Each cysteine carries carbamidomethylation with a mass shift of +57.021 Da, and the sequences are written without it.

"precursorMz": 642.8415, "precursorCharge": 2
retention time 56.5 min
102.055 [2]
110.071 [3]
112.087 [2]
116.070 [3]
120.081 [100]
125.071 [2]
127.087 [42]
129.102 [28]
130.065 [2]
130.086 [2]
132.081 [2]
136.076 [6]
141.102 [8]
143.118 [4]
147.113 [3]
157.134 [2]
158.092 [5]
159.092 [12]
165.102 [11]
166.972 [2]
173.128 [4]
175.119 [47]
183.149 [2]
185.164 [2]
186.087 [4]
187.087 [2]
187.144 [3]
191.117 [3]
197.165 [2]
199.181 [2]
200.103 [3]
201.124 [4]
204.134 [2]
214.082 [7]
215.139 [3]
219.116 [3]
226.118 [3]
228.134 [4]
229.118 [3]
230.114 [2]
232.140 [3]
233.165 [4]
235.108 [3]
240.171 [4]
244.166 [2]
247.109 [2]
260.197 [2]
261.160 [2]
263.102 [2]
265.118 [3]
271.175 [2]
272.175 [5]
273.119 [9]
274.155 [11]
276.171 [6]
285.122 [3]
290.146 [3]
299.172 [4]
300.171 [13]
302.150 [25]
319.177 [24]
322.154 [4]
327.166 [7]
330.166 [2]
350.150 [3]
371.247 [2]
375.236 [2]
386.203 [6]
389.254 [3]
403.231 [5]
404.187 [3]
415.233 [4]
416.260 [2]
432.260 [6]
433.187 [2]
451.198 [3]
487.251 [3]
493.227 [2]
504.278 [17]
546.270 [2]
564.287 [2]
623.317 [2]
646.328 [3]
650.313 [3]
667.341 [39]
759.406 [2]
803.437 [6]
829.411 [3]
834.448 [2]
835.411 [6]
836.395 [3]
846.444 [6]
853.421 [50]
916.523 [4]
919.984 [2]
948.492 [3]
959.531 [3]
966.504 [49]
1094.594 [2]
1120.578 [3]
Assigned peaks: [(112.087, "immonium R-NH3"), (120.081, "immonium F"), (136.076, "immonium Y"), (158.092, "y1-NH3+"), (159.092, "immonium W"), (175.119, "y1+"), (187.144, "internal TL-CO"), (201.124, "internal LD-CO"), (215.139, "internal TL"), (229.118, "internal LD"), (247.109, "internal YT-H2O"), (265.118, "internal YT"), (272.175, "internal LW-CO"), (273.119, "y2-NH3+"), (290.146, "y2+"), (300.171, "internal LW"), (302.150, "b2-NH3+"), (319.177, "b2+"), (322.154, "internal WY-CO"), (330.166, "internal TLD"), (350.150, "internal WY"), (386.203, "y3-NH3+"), (403.231, "y3+"), (415.233, "b3-NH3+"), (432.260, "b3+"), (433.187, "internal WYT-H2O"), (451.198, "internal WYT"), (487.251, "y4-NH3+"), (493.227, "internal YTLD"), (504.278, "y4+"), (650.313, "y5-NH3+"), (667.341, "y5+"), (835.411, "y6-H2O+"), (836.395, "y6-NH3+"), (853.421, "y6+"), (948.492, "y7-H2O+"), (966.504, "y7+"), (1094.594, "y8+")]
Call: (carb)-FKLWYTLDR [0.99]
Formula: C62H89N15O15; Theoretical neutral mass: 1283.6663 Da; Explained intensity: 65%; Backbone bonds with an ion: 8 of 8; Source protein: NADH-cytochrome b5 reductase 3 (CYB5R3, P00387); Location: 233-241; Taxon: Homo sapiens; Measured neutral mass: 1283.668 Da

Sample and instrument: Sample: Homo sapiens. Recorded for this sample: clinical group: histologically normal; time: adult; material: CD4+ T cells; extract: SDS-PAGE gel protein fractionation; method: gel fractionation, LTQ Orbitrap Velos; fraction: 20. Digestion: trypsin. Fragmentation technique: HCD.